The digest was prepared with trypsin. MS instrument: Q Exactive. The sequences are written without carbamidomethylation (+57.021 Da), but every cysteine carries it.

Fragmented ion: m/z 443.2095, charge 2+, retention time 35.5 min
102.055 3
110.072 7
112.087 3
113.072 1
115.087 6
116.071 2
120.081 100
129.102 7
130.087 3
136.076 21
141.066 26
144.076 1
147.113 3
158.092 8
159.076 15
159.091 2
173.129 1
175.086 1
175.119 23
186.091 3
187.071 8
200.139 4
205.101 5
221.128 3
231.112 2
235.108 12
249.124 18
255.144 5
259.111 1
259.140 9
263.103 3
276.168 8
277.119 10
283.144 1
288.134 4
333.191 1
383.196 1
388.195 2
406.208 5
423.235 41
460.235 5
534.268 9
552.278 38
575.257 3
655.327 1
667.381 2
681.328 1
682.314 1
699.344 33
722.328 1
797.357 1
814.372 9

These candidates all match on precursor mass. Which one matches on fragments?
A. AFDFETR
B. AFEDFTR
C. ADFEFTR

Answer: C
Matched b and y ions by option: 4 for A, 4 for B and 7 for C.

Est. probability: 99%
Marked peaks:
m/z 102.055: imm. E
m/z 112.087: imm. R-NH3
m/z 120.081: imm. F
m/z 158.092: y1-NH3
m/z 159.076: a2
m/z 175.119: y1
m/z 187.071: b2
m/z 221.128: internal FT-CO
m/z 231.112: internal FT-H2O
m/z 235.108: internal DF-CO
m/z 249.124: internal FT
m/z 259.140: y2-NH3
m/z 263.103: internal DF
m/z 276.168: y2
m/z 277.119: internal FE
m/z 406.208: y3-NH3
m/z 423.235: y3
m/z 534.268: y4-H2O
m/z 552.278: y4
m/z 682.314: y5-NH3
m/z 699.344: y5
m/z 814.372: y6